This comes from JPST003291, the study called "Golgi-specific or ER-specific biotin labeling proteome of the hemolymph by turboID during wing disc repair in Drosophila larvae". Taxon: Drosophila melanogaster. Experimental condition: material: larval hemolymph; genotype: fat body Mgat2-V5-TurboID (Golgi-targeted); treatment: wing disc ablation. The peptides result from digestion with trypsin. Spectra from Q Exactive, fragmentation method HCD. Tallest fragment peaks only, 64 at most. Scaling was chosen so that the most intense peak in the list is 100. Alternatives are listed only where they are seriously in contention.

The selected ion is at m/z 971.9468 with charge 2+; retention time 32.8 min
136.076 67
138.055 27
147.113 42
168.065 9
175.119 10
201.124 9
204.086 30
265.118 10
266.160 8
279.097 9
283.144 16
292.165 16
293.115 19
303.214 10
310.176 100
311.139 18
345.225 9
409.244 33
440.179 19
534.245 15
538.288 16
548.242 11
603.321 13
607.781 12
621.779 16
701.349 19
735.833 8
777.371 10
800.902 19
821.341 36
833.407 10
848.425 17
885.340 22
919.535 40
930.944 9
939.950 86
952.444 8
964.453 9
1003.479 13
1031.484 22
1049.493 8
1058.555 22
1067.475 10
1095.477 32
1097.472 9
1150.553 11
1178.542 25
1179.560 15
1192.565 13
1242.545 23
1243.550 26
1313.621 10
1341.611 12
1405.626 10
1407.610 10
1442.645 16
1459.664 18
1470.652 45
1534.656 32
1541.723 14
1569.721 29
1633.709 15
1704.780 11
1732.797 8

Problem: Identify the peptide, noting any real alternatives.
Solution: YDTSM[Oxidation]RDPIFYEVYK
Reliability: 99%
Other contenders: none

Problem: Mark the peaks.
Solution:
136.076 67 imm Y
138.055 27 ?
147.113 42 y1+
168.065 9 ?
175.119 10 ?
201.124 9 ?
204.086 30 ?
265.118 10 ?
266.160 8 ?
279.097 9 b2+
283.144 16 ?
292.165 16 y2-H2O+
293.115 19 ?
303.214 10 ?
310.176 100 y2+
311.139 18 ?
345.225 9 ?
409.244 33 y3+
440.179 19 internal-FYE
534.245 15 ?
538.288 16 y4+
548.242 11 b9++
603.321 13 ?
607.781 12 ?
621.779 16 b10++
701.349 19 y5+
735.833 8 ?
777.371 10 ?
800.902 19 ?
821.341 36 b7-CH4SO+
833.407 10 ?
848.425 17 y6+
885.340 22 b7+
919.535 40 ?
930.944 9 ?
939.950 86 prec-CH4SO++
952.444 8 ?
964.453 9 ?
1003.479 13 ?
1031.484 22 b9-CH4SO+
1049.493 8 ?
1058.555 22 y8+
1067.475 10 a9+
1095.477 32 b9+
1097.472 9 ?
1150.553 11 ?
1178.542 25 b10-CH4SO+
1179.560 15 ?
1192.565 13 ?
1242.545 23 b10+
1243.550 26 b10+ isotope
1313.621 10 ?
1341.611 12 b11-CH4SO+
1405.626 10 ?
1407.610 10 ?
1442.645 16 ?
1459.664 18 ?
1470.652 45 b12-CH4SO+
1534.656 32 b12+
1541.723 14 ?
1569.721 29 b13-CH4SO+
1633.709 15 b13+
1704.780 11 ?
1732.797 8 ?

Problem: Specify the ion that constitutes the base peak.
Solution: Peak at m/z 310.176, assigned y2+: the last 2 residues (YK), charge 1+.

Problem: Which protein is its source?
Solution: Larval serum protein 2 (Lsp2, Q24388), residues 400 to 414.

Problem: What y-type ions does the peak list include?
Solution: y1, y2, y3, y4, y5, y6 and y8.